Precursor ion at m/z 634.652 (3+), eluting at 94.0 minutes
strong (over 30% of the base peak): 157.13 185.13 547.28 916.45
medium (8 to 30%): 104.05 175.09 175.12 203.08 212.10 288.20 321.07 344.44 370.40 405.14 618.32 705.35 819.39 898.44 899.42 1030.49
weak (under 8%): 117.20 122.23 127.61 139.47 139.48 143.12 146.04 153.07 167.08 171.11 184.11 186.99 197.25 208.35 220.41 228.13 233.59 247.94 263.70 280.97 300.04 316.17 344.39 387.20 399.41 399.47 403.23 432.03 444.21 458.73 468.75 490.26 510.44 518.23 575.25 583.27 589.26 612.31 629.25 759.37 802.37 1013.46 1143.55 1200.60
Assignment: AIMASDLGLNPNSAGSDIR
Certainty: 0.99
Bond coverage: 16 of 18
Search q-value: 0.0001
From protein: Ribosome-recycling factor (frr, P0A807)
Location: 81-99
Measured neutral mass: 1900.934 Da
Stretches of unproven order: A1-I2, S5-D6
Labelled peaks:
ion	m/z
y1	175.12
y2	288.20
y3	403.23
y4	490.26
y5	547.28
y6	618.32
y7	705.35
y8	819.39
y9	916.45
y9++	458.73
y10	1030.49
y12	1200.60
b2	185.13
b3	316.17
b4	387.20
b6	589.26
b8	759.37
y8-NH3	802.37
y9-H2O	898.44
y9-NH3	899.42
y10-NH3	1013.46
a2	157.13
int LG-CO	143.12
int LG	171.11
int MA-CO	175.09
int NP-CO	184.11
int MA	203.08
int NP	212.10
int LN	228.13
int MASD	405.14
imm(M)	104.05

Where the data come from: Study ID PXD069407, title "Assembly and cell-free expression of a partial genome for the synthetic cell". A multicistronic plasmid carrying several genes relevant to a synthetic cell, forming a partial minimal genome, was expressed in the recombinant PURE cell-free system. Sample conditions: material: cell-free expression reaction (PURE system); time: 16 h at 37 °C; extract: tryptic digest. Cleavage enzyme: trypsin. These spectra were measured on Q Exactive.